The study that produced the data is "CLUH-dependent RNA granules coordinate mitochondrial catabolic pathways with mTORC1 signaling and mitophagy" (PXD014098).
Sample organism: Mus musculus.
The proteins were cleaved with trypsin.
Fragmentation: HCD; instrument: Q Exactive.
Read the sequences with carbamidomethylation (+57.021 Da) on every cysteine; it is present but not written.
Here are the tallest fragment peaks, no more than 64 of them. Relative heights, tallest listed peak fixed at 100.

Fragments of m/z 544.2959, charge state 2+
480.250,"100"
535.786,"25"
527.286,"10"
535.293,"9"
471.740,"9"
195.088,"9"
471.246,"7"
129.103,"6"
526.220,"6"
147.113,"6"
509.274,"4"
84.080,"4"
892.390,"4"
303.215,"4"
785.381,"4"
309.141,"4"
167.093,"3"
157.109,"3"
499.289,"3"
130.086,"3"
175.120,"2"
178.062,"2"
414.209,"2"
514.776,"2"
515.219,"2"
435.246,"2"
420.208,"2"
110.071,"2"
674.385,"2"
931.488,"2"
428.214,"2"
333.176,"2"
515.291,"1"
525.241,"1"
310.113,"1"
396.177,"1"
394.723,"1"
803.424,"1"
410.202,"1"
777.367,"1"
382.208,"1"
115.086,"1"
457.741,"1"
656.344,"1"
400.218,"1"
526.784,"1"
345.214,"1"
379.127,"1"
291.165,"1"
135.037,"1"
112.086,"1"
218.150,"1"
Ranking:
1. RQEELERK [99%]
PTMs: none | Intensity explained: 29% | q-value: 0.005 | Source protein: Secretory carrier-associated membrane protein 1 (Scamp1, Q8K021) | Location: 90-97 | Taxon: Mus musculus
Peak identities: 535.786 = parent-NH3++; 535.293 = parent-H2O++; 471.246 = b7++; 129.103 = y1-H2O+; 147.113 = y1+; 84.080 = Imm-K-NH3; 303.215 = y2+; 785.381 = b6+; 130.086 = y1-NH3+; 414.209 = b3+; 674.385 = y5+; 931.488 = y7+; 525.241 = b4-H2O+; 803.424 = y6+; 656.344 = b5+; 112.086 = Imm-R-NH3